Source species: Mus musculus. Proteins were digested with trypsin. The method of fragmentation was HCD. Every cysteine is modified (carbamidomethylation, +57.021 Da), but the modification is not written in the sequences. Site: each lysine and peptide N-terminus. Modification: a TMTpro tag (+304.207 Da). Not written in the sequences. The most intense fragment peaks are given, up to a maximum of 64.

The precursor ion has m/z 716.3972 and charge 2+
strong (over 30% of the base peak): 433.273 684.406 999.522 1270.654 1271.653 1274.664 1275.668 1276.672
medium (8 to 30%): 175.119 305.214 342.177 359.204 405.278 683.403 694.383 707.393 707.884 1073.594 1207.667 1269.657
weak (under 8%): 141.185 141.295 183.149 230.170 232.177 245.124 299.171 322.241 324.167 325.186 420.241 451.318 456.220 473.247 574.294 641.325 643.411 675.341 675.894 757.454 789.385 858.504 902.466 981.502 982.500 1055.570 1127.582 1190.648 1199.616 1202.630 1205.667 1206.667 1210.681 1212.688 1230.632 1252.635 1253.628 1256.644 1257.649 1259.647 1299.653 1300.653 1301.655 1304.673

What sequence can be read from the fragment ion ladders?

The precursor's neutral mass is 1430.780 Da, given m/z 716.3972 and charge 2+.

y series read C-terminus first; origin at water plus a proton (19.018):
y1 175.119: +156.101 = R
y3 359.204: +184.085 = maybe P + S; order not shown
y4 473.247: +114.043 = N
y5 574.294: +101.047 = T
y6 675.341: +101.047 = T
y7 789.385: +114.044 = N
y8 902.466: +113.081 = L/I
y9 999.522: +97.056 = P
From the end of the y ladder to the whole peptide (MH+): 432.27 = Q with the terminal +304.21

From the N-terminus, the b series, with one proton (1.007) as its origin:
b1 433.273: +432.266 = Q with the terminal +304.21
b3 643.411: +210.138 = maybe L/I + P; order not shown
b4 757.454: +114.043 = N
b5 858.504: +101.050 = T
b7 1073.594: +215.090 = maybe N + T, or Q + S; order not shown
What remains between the final b ion and the whole peptide (MH+, less water)? 340.18 = a stretch of undetermined residues

What the steps support is QPLNTTN<gap 184.085>R; they leave the rest open. L is written for L/I.

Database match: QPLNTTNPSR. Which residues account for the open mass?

184.085: PS, 184.085 by calculation
The peptide's calculated mass is 1430.780 Da.

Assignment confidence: very high, 99%
Explained peaks: [(175.119, "y1"), (359.204, "y3"), (473.247, "y4"), (574.294, "y5"), (675.341, "y6"), (789.385, "y7"), (902.466, "y8"), (999.522, "y9"), (433.273, "b1"), (643.411, "b3"), (757.454, "b4"), (858.504, "b5"), (1073.594, "b7"), (245.124, "y2-NH3"), (342.177, "y3-NH3"), (456.220, "y4-NH3"), (981.502, "y9-H2O"), (982.500, "y9-NH3"), (405.278, "a1"), (707.393, "precursor-H2O++"), (707.884, "precursor-NH3++"), (325.186, "int. PLN"), (641.325, "int. PLNTTN"), (305.214, "intact tag")]